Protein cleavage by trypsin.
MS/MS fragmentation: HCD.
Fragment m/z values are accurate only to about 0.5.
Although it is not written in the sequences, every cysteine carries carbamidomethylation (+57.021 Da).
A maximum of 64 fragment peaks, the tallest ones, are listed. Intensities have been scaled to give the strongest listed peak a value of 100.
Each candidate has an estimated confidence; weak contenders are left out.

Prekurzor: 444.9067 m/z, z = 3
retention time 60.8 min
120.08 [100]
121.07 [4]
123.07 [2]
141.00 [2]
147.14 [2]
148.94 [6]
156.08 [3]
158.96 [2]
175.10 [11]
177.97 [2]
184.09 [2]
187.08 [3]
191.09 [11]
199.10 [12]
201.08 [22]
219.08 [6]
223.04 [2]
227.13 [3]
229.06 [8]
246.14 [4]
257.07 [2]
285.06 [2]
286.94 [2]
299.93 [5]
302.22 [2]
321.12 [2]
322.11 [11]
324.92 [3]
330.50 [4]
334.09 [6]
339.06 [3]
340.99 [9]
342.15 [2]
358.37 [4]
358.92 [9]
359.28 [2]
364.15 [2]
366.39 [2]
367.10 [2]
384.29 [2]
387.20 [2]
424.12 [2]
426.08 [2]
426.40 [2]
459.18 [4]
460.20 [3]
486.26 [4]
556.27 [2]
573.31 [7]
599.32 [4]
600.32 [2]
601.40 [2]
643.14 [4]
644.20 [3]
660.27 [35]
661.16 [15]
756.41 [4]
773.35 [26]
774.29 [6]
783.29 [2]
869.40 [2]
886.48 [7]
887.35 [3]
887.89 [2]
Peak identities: y1 (175.10); y2 (322.11); y3 (459.18); y4 (573.31); y5 (660.27); y6 (773.35); y6++ (387.20); y7 (886.48); b2 (219.08); b3 (334.09); b2-H2O (201.08); a2 (191.09); immonium F (120.08); y5 isotope (661.16); y6 isotope (774.29); y7 isotope (887.35)
Matches:
#1 FADLLLSNHFR 99%
Modifications: none | Mass error: -0.3 ppm | Intensity explained: 63% | Backbone bonds with an ion: 9 of 10 | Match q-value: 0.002 | Neutral mass: 1331.698 Da | Peptide ends: one end was not made by the enzyme